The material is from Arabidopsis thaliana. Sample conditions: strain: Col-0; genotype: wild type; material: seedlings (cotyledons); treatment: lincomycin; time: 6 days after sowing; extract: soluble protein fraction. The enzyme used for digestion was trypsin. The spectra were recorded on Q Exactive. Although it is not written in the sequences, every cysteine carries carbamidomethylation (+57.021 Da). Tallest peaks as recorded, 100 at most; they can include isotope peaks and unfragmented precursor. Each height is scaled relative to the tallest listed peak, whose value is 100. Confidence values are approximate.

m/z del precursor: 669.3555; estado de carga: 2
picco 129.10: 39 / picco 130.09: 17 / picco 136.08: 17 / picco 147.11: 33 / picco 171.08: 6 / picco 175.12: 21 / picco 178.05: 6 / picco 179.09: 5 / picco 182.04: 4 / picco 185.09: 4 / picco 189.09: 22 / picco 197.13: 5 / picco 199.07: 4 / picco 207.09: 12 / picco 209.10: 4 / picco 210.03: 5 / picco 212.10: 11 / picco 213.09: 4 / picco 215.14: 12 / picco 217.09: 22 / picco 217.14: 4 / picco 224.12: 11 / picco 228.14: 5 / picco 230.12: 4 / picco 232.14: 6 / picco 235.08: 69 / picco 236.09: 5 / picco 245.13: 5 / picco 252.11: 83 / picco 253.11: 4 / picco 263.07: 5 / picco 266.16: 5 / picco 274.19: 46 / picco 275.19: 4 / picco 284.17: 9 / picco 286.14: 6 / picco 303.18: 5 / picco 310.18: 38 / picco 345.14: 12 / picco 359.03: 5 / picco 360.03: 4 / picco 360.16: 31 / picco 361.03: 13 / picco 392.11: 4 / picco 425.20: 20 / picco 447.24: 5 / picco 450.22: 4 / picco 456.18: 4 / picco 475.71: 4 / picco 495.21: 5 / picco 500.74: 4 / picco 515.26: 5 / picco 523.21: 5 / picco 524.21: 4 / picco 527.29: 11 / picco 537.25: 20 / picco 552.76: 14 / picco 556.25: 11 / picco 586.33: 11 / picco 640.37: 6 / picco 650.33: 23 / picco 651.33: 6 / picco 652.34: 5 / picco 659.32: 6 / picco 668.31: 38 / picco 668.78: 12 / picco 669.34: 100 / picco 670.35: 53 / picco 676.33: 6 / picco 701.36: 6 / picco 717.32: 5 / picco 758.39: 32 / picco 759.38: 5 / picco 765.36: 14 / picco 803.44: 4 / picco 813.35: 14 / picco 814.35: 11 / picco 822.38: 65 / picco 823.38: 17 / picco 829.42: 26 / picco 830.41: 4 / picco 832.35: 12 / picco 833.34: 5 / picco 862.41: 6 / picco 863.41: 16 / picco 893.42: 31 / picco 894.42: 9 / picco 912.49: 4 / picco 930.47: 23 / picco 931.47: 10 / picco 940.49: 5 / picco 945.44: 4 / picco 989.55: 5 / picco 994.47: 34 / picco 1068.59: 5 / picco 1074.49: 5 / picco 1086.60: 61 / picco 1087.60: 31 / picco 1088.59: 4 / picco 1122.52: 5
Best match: NHPSTLQIYHK
ID confidence: confident
Calculated monoisotopic mass: 1336.6888 Da; Intensity explained: 32%; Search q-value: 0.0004
Labelled peaks: y1-H2O+ at 129.10, y1-NH3+ at 130.09, imm Y at 136.08, y1+ at 147.11, a2+ at 224.12, b2-NH3+ at 235.08, b2-NH3+ M+1 at 236.09, b2+ at 252.11, b2+ M+1 at 253.11, y2-H2O+ at 266.16, y2+ at 284.17, int. PST at 286.14, y3+ at 447.24, int. PSTLQ at 527.29, b5+ at 537.25, int. PSTLQI at 640.37, b6+ at 650.33, b6+ M+1 at 651.33, b6+ M+2 at 652.34, y8+ at 989.55, y9-H2O+ at 1068.59, y9+ at 1086.60, y9+ M+1 at 1087.60